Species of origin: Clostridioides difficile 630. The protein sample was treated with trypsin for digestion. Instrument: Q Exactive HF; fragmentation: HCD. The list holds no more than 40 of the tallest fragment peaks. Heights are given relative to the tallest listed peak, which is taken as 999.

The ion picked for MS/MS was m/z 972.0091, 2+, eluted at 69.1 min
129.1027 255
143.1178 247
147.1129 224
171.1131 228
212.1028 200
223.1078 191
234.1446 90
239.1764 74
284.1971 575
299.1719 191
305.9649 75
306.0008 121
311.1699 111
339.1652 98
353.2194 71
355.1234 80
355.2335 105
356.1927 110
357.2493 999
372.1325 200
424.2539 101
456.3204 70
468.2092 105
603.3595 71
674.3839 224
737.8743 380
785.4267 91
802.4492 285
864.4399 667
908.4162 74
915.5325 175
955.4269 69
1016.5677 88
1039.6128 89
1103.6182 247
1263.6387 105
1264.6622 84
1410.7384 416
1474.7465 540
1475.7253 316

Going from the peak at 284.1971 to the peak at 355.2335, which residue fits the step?
A difference of 71.0364 is observed; it matches alanine (A), residue mass 71.0371.

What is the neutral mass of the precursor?
Computed: 1942.004 Da. Method: (m/z − 1.00728) × 2.

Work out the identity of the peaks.
y1-H2O at 129.1027, a2 at 143.1178, y1 at 147.1129, b2 at 171.1131, int NP at 212.1028, b3 at 284.1971, int IAN at 299.1719, b4 at 355.2335, y3 at 357.2493, int PNC[+57.0215] at 372.1325, y4 at 456.3204, y5 at 603.3595, y6 at 674.3839, y13++ at 737.8743, y7-NH3 at 785.4267, y7 at 802.4492, y8 at 915.5325, y10-CH4SO at 1039.6128, y10 at 1103.6182, y11 at 1263.6387, y13-CH4SO at 1410.7384, y13 at 1474.7465

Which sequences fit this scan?
GIIANPNC[+57.0215]STIQAM[+15.9949]VPLK (confidence 0.99)

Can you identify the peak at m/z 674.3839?
The ion y6 gives the peak at m/z 674.3839; it corresponds to the last 6 residues (AMVPLK), charge 1+.